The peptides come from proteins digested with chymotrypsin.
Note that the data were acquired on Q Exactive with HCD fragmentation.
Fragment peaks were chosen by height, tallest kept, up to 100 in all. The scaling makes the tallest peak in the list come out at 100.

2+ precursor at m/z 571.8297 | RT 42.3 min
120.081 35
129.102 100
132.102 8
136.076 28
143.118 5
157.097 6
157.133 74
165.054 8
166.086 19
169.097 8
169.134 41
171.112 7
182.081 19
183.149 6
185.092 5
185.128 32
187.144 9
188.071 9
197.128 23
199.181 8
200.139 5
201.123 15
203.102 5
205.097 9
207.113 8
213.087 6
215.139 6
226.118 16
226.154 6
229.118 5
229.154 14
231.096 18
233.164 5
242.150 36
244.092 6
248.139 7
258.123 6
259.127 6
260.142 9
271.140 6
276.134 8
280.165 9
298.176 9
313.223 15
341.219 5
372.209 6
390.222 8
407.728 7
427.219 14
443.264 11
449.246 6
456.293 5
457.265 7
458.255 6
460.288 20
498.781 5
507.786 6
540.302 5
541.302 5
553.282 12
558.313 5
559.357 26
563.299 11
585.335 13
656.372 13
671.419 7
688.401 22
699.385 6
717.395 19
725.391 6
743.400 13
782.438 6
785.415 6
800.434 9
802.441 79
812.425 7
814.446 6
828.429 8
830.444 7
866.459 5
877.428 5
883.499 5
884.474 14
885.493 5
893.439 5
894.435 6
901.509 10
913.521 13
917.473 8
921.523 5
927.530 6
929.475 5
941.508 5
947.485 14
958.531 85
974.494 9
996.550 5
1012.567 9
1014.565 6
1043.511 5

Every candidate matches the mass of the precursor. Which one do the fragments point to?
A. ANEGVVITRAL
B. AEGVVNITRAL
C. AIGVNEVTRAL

C; AIGVNEVTRAL. The b and y ions that match come to 2 for A, 2 for B and 10 for C.

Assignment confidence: high
What each peak is: 132.102 -> y1; 157.133 -> a2; 185.128 -> b2; 242.150 -> b3; 271.140 -> int(GVN); 313.223 -> a4; 341.219 -> b4; 443.264 -> y4-NH3; 460.288 -> y4; 559.357 -> y5; 688.401 -> y6; 785.415 -> y7-NH3; 802.441 -> y7; 883.499 -> y8-H2O; 901.509 -> y8; 941.508 -> y9-NH3; 958.531 -> y9